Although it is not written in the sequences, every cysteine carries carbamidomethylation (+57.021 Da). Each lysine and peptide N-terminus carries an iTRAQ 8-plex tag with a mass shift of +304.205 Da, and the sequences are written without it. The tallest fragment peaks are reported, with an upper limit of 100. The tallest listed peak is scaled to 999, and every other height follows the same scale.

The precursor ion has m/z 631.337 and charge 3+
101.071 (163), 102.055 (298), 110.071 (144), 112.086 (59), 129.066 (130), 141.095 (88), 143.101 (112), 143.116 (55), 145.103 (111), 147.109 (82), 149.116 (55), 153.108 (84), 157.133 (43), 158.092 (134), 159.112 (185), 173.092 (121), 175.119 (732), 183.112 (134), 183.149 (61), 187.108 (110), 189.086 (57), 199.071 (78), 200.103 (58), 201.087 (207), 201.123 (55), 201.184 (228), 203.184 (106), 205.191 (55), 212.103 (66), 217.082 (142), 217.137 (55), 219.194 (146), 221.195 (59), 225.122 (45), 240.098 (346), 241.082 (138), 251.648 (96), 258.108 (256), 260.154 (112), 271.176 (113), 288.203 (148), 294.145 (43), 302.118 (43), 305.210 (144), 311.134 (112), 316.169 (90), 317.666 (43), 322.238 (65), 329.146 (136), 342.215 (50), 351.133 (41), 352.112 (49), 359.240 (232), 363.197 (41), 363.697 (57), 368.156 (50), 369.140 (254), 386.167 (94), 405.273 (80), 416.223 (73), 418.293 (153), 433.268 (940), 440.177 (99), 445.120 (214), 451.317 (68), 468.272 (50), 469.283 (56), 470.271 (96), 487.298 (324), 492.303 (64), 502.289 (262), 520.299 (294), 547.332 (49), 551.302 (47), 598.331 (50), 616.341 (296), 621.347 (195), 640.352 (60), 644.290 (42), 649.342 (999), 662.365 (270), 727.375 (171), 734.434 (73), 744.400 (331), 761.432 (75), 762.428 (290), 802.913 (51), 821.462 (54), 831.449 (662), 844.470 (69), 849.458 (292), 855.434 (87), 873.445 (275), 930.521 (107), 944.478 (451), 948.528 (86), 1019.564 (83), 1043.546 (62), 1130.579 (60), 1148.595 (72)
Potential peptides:
- QSELSVAEQEQALR (0.99)
Modified residues: only the fixed ones; Formula: C72[13C]7H134N23[15N]O29; Monoisotopic mass: 1890.9954 Da; Share of listed intensity explained: 73%; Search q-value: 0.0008; Protein: Coiled-coil domain-containing protein 22 (Ccdc22, P86182); Location: 371-384
Fragment annotation: 101.071 is immonium Q | 102.055 is immonium E | 112.086 is immonium R-NH3 | 158.092 is y1-NH3+ | 159.112 is int SV-CO | 173.092 is int AE-CO | 175.119 is y1+ | 183.112 is int LS-H2O | 187.108 is int SV | 189.086 is int SE-CO | 199.071 is int SE-H2O | 200.103 is int QA | 201.087 is int AE | 201.123 is int LS | 217.082 is int SE | 240.098 is int EQ-H2O | 258.108 is int EQ | 271.176 is y2-NH3+ | 288.203 is y2+ | 305.210 is intact tag | 311.134 is int AEQ-H2O | 329.146 is int AEQ | 342.215 is y3-NH3+ | 359.240 is y3+ | 363.697 is y6-H2O++ | 368.156 is int QEQ-H2O | 386.167 is int QEQ | 405.273 is a1+ | 433.268 is b1+ | 469.283 is y4-H2O+ | 470.271 is y4-NH3+ | 487.298 is y4+ | 492.303 is a2+ | 502.289 is b2-H2O+ | 520.299 is b2+ | 598.331 is y5-H2O+ | 616.341 is y5+ | 621.347 is a3+ | 649.342 is b3+ | 727.375 is y6-NH3+ | 734.434 is a4+ | 744.400 is y6+ | 762.428 is b4+ | 821.462 is a5+ | 831.449 is b5-H2O+ | 849.458 is b5+ | 855.434 is y7-H2O+ | 873.445 is y7+ | 930.521 is b6-H2O+ | 944.478 is y8+ | 948.528 is b6+ | 1019.564 is b7+ | 1043.546 is y9+ | 1130.579 is y10+

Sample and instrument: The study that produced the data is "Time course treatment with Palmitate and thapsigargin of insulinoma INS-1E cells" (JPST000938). Derived from Rattus rattus. Sample conditions: material: INS-1E insulinoma cells; strain: INS-1E. Protease used: trypsin. MS2 spectra: HCD, acquired on LTQ Orbitrap Velos.